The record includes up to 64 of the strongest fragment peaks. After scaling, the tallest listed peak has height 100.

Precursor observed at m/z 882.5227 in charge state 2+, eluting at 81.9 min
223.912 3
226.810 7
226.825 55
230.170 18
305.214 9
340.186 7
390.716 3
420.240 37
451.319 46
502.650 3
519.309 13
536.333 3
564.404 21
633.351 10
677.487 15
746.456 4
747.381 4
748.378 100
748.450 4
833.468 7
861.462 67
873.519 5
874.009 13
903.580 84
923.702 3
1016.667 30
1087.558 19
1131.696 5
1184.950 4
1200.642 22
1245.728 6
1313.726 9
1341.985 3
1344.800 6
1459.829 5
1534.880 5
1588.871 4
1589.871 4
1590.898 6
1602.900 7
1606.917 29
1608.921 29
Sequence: (+304.21)-DVNDLPELLK(+304.21) [firm, 99%]
PTMs: a TMTpro tag on the N-terminus and a TMTpro tag on K10 | Share of listed intensity explained: 72% | Bond coverage: 8 of 9 | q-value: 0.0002 | Observed mass: 1763.031 Da
Ions assigned: {"intact tag": 305.214, "internal LPE": 340.186, "b(1)": 420.240, "y(1)": 451.319, "b(2)": 519.309, "y(2)": 564.404, "b(3)": 633.351, "y(3)": 677.487, "b(4)": 748.378, "a(5)": 833.468, "b(5)": 861.462, "p-H2O++": 873.519, "p-NH3++": 874.009, "y(5)": 903.580, "y(6)": 1016.667, "b(7)": 1087.558, "y(7)": 1131.696, "b(8)": 1200.642, "y(8)": 1245.728, "b(9)": 1313.726, "y(9)": 1344.800}

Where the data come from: Proteolysis was carried out with trypsin. Spectra were acquired on Orbitrap Fusion Lumos.